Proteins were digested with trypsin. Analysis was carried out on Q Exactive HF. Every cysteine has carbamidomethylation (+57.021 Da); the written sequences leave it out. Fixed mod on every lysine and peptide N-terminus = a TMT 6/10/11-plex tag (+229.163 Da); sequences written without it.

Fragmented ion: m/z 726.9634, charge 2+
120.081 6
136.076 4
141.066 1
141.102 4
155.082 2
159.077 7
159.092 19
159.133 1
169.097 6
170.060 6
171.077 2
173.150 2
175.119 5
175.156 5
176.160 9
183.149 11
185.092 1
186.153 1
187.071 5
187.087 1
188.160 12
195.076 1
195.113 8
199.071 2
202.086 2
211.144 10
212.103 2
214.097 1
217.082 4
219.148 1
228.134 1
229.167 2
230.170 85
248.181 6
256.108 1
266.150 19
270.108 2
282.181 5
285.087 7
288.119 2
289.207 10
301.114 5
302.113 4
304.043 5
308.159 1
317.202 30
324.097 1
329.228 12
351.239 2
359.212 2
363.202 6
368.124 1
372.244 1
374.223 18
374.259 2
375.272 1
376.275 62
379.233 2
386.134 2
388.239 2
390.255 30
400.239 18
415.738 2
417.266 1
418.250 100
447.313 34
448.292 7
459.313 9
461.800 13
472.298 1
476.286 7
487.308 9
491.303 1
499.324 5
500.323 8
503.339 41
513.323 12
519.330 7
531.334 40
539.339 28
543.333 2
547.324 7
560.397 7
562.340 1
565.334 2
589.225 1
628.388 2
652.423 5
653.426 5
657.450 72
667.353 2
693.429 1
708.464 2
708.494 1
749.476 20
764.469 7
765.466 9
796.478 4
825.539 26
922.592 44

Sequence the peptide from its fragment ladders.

The neutral mass is 1451.912 Da for the 2+ precursor at m/z 726.9634.

y ladder (C-terminus first), start = water + proton (19.018):
y1 376.275: +357.257 = K(+229.16)
y2 447.313: +71.038 = A
y3 560.397: +113.084 = L/I
y4 657.450: +97.053 = P
y6 825.539: +168.089 = maybe A + P; order not shown
y7 922.592: +97.053 = P
From the final y ion to the whole peptide (MH+): 530.33 = a stretch of undetermined residues

b series | from N-terminus | start H+ (1.007):
b1 317.202: +316.195 = S with the terminal +229.16
b2 418.250: +101.048 = T
b3 531.334: +113.084 = L/I
b4 628.388: +97.054 = P
b6 796.478: +168.090 = maybe A + P; order not shown

These steps get as far as STLP(168.090 Da)PLAK, leaving the gaps open. I and L are not distinguished.

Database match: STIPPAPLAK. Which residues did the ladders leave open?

168.090: PA, 168.090 by calculation
The peptide's calculated mass is 1451.912 Da.

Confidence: 0.99
Matched peaks: {"y1 +K": 376.275, "y2 +A": 447.313, "y3 +L": 560.397, "y4 +P": 657.450, "y6 +PA": 825.539, "y7 +P": 922.592, "y7++": 461.800, "b1 +S": 317.202, "b2 +T": 418.250, "b3 +I": 531.334, "b4 +P": 628.388, "b6 +PA": 796.478, "b2-H2O": 400.239, "b3-H2O": 513.323, "a1": 289.207, "a2": 390.255, "a3": 503.339, "int PA-CO": 141.102, "int PA": 169.097, "int IP-CO": 183.149, "int PP": 195.113, "int IP": 211.144, "int PPA": 266.150, "int APL": 282.181, "int PPAP": 363.202, "int IPPA": 379.233, "int PPAPL": 476.286, "int PPAPLA": 547.324, "whole tag": 230.170}